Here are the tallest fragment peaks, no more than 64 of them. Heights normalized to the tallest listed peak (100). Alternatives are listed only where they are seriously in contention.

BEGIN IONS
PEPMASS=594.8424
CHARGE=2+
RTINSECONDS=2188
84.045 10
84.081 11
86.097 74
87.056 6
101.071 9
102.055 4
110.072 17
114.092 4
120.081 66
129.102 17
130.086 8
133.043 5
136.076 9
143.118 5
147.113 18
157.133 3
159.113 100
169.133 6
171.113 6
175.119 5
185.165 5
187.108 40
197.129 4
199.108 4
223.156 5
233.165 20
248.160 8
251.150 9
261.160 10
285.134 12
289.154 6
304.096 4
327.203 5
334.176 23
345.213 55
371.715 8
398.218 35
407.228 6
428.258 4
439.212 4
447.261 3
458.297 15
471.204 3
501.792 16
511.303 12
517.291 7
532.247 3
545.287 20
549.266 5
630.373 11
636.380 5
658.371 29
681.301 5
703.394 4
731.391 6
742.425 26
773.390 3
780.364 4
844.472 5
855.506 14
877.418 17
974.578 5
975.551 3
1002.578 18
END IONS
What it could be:
#1 SVFLFHIPTK | 0.99
Modifications: none
Calculated monoisotopic mass: 1187.6703 Da
Intensity explained: 77%
Bonds covered: 7 of 9
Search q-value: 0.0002
Ion assignments:
  159.113 a2
  86.097 Imm-L/I
  120.081 Imm-F
  345.213 y3
  187.108 b2
  398.218 internal LFH
  742.425 y6
  334.176 b3
  545.287 internal FLFH
  233.165 internal FL-CO
  1002.578 y8
  147.113 y1
  110.072 Imm-H
  129.102 y1-H2O
  501.792 y8^2+
  458.297 y4
  855.506 y7
  511.303 internal LFHI
  285.134 internal FH
  84.081 Imm-K-NH3
  261.160 internal FL
  251.150 internal HI
  130.086 y1-NH3
  248.160 y2
  371.715 y6^2+
  731.391 b6
  844.472 b7
  327.203 y3-H2O
  223.156 internal HI-CO
  199.108 internal PT
  428.258 y7^2+
  703.394 a6
  447.261 b4
Further peaks fit a co-eluting peptide: LGTNYLQLPVNC(cam)PYK (3+, m/z 593.97): b2 171.113, y3 407.228, b5 549.266, y5 681.301, y7 877.418

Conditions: Sampled organism(s): Pocillopora acuta. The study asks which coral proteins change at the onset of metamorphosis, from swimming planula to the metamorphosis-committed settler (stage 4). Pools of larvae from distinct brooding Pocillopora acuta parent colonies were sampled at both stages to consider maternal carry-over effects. The proteins underwent trypsin digestion. Setup: Q Exactive HF, HCD.